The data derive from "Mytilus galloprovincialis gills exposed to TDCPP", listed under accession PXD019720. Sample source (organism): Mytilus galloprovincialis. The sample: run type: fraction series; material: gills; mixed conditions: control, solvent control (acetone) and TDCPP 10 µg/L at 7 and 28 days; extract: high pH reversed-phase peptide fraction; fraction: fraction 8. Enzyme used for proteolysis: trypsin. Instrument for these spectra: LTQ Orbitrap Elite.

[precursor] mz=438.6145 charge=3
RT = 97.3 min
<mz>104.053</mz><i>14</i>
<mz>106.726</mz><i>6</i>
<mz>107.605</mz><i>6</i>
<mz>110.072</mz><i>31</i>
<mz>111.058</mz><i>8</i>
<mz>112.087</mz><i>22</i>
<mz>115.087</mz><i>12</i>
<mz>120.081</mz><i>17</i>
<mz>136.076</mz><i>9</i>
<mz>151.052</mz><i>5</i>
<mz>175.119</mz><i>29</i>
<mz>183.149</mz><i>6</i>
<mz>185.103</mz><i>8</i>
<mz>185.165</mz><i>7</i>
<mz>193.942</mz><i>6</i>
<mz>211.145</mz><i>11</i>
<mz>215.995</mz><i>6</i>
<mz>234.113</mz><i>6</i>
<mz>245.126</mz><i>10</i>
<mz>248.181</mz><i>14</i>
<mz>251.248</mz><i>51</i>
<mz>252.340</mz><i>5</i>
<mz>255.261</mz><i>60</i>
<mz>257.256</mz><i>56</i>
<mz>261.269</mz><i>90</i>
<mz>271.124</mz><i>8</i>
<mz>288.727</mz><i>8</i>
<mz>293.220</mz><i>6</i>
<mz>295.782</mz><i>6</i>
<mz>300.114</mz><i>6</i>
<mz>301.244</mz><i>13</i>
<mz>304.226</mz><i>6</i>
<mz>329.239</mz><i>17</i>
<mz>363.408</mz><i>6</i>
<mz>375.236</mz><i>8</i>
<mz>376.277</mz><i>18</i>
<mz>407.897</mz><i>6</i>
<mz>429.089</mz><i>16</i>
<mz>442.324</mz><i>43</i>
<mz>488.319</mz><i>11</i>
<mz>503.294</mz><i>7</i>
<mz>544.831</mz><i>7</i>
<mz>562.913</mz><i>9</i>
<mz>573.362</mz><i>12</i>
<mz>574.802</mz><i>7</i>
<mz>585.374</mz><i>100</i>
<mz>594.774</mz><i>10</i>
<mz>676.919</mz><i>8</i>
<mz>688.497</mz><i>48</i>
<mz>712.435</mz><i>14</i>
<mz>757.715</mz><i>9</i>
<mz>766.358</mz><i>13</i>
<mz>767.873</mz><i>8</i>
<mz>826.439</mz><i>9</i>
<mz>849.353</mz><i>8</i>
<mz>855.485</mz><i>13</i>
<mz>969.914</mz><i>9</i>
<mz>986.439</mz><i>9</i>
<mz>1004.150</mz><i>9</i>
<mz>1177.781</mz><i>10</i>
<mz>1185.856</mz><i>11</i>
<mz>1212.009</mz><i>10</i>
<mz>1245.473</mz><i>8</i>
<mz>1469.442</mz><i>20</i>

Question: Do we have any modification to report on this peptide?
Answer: Yes, the peptide carries a TMT 6/10/11-plex tag on the N-terminus.

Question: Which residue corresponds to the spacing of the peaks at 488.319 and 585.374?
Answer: The gap comes to 97.055. The residue that fits is proline (P), residue mass 97.053.

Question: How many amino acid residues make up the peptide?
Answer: It has 9 residues.

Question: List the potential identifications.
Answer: (+229.16)-VIMRPLISR
P(correct): 0.99
Competing matches: none in contention

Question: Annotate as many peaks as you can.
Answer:
  104.05 imm(M)
  112.09 imm(R-NH3)
  175.12 y1
  245.13 y2-NH3
  301.24 a1
  329.24 b1
  375.24 y3
  442.32 b2
  488.32 y4
  573.36 b3
  585.37 y5
  712.44 b4-NH3
  855.49 y7-NH3

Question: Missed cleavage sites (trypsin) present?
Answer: The peptide contains none.